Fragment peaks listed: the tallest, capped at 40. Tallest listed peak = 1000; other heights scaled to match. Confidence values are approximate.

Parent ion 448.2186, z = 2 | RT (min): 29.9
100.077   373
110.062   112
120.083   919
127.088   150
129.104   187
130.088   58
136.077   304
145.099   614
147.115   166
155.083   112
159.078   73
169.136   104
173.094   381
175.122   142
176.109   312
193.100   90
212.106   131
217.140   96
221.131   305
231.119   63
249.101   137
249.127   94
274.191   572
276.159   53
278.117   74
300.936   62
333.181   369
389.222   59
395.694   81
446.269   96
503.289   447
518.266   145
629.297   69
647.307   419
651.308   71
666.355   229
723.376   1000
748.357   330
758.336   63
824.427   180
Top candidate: FTEEDVR, probability 99%
PTMs: none
Molecular formula: C38H58N10O15
Explained intensity: 34%
Precursor neutral mass: 894.423 Da
Order not shown by the fragments: none
Peak identities: 120.083 -> immonium F, 175.122 -> y1, 221.131 -> a2, 231.119 -> b2-H2O, 249.127 -> b2, 274.191 -> y2, 389.222 -> y3, 518.266 -> y4, 629.297 -> y5-H2O, 647.307 -> y5, 748.357 -> y6
Probable second peptide in the scan: ATGYGIGEK, charge 2, m/z 448.24; its peaks: 147.115 -> y1, 173.094 -> b2, 276.159 -> y2, 333.181 -> y3, 446.269 -> y4, 503.289 -> y5, 666.355 -> y6, 723.376 -> y7, 824.427 -> y8

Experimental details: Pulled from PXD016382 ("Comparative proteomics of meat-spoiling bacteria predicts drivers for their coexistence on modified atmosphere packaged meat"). Conditions of this sample: material: bacterial cells; medium: meat simulation medium; time: exponential growth phase. Proteolysis: trypsin. Measured on Q Exactive HF-X (HCD).